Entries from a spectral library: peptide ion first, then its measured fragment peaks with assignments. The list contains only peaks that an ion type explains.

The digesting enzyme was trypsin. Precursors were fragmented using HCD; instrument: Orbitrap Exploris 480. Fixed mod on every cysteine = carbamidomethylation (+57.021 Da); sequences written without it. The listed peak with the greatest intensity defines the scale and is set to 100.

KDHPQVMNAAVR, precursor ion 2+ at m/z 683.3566
101.108 1 a1
110.071 14 imm H
112.087 1 imm R-NH3
175.119 11 y1
225.097 2 internal DH-CO
226.118 9 b2-H2O
235.118 3 internal HP
244.128 5 b2
253.093 9 internal DH
274.187 1 y2
325.187 1 internal PQV
327.214 2 y3-H2O
363.177 14 b3-H2O
381.188 36 b3
416.260 1 y4
478.240 1 b4
484.751 1 y9-NH3(2+)
493.265 14 y9(2+)
530.303 3 y5
546.764 1 b10(2+)
561.794 33 y10(2+)
606.303 3 b5
619.309 12 y11(2+)
619.812 12 y11(2+) M+1
661.345 8 y6
674.350 24 parent-H2O(2+)
705.366 3 b6
760.413 8 y7
888.473 9 y8
968.501 2 y9-NH3
985.523 100 y9
1092.525 2 b10
1122.579 4 y10
1191.588 3 b11
1237.612 2 y11
How sure: 99%

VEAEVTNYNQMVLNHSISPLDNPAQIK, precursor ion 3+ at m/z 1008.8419
102.055 6 imm E
147.113 5 y1
173.092 5 internal EA-CO
201.087 25 internal EA
201.123 43 a2
229.118 73 b2
260.196 5 y2
297.155 6 internal PAQ
300.155 49 b3
312.118 5 internal EAE-H2O
330.128 14 internal EAE
388.254 5 y3
401.202 16 a4
411.183 8 b4-H2O
429.197 49 b4
500.271 10 a5
528.266 12 b5
556.345 16 y5
611.305 5 b6-H2O
629.312 4 b6
670.387 26 y6
710.380 4 y13(2+)
725.344 4 b7-H2O
767.404 4 y14(2+)
785.416 5 y7
823.942 7 y15(2+)
824.446 9 y15(2+) M+1
873.490 5 y16(2+)
906.419 4 b8
938.999 7 y17(2+)
994.517 4 y18-NH3(2+)
995.545 24 y9
1051.542 4 y19-NH3(2+)
1060.061 17 y19(2+)
1082.584 24 y10
1141.591 15 y20(2+)
1142.084 27 y20(2+) M+1
1190.098 4 y21-NH3(2+)
1190.592 7 y21-NH3(2+) M+1
1195.666 7 y11
1198.607 18 y21(2+)
1199.110 38 y21(2+) M+1
1240.619 11 y22-NH3(2+)
1241.115 19 y22-NH3(2+) M+1
1249.134 42 y22(2+)
1249.635 100 y22(2+) M+1
1282.698 15 y12
1298.668 15 y23(2+)
1299.171 35 y23(2+) M+1
1354.685 4 y24-NH3(2+)
1390.197 4 y25-NH3(2+)
1398.712 11 y25(2+)
1399.210 29 y25(2+) M+1
1419.760 7 y13
1420.759 7 y13 M+1
1533.791 7 y14
1646.899 7 y15
How sure: 99%

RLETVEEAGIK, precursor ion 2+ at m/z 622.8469
102.055 15 imm E
129.102 100 y1-H2O
130.086 34 y1-NH3
147.112 78 y1
242.150 6 internal AGI
260.197 10 y2
317.216 10 y3
373.208 57 y7(2+)
388.254 20 y4
429.220 7 b7(2+)
464.740 7 b8(2+)
517.302 7 y5
599.353 7 b5
728.395 17 b6
857.433 32 b7
928.469 15 b8
985.493 66 b9
1070.584 24 a10
1098.579 38 b10
How sure: 99%

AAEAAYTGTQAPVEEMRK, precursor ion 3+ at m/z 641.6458
101.071 20 imm Q
102.055 43 imm E
115.086 72 a2
129.102 94 y1-H2O
130.086 22 y1-NH3
136.076 65 imm Y
143.081 94 b2
147.113 73 y1
272.124 62 b3
343.156 24 b4
414.195 26 b5
444.734 12 y7(2+)
563.296 12 y4
673.842 52 y12(2+)
746.367 15 y13-H2O(2+)
755.369 46 y13(2+)
790.889 43 y14(2+)
826.407 32 y15(2+)
888.458 100 y7
959.498 58 y8
1087.557 17 y9
1245.621 16 y11
1346.682 13 y12
How sure: 99%

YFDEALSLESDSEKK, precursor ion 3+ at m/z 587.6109
102.055 9 imm E
120.081 29 imm F
129.102 21 y1-H2O
130.086 5 y1-NH3
136.075 100 imm Y
147.112 13 y1
272.159 12 internal ALS
275.207 6 y2
283.143 41 a2
311.136 5 b2
316.113 25 internal DEA
392.144 5 internal FDE
463.178 5 internal FDEA
491.283 6 y4
511.756 5 y9(2+)
568.292 9 y10(2+)
595.304 6 y11-NH3(2+)
603.813 7 y11(2+)
606.310 4 y5
626.243 4 b5
659.323 4 y12-H2O(2+)
668.334 6 y12(2+)
693.340 18 y6
716.846 3 y13-H2O(2+)
717.352 4 y13-H2O(2+) M+1
725.847 18 y13(2+)
799.382 9 y14(2+)
804.370 5 y7-H2O
822.383 25 y7
935.468 16 y8
1022.499 35 y9
1135.581 11 y10
1206.627 5 y11
How sure: 99%

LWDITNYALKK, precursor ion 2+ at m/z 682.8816
129.102 38 y1-H2O
130.086 12 y1-NH3
136.076 34 imm Y
147.113 26 y1
159.092 12 imm W
272.175 38 a2
275.208 9 y2
300.169 30 b2
415.197 37 b3
617.828 7 y10-NH3(2+)
626.340 21 y10(2+)
736.437 8 y6
837.488 37 y7
906.434 6 b7
950.566 25 y8
1065.593 100 y9
1251.682 11 y10
How sure: 99%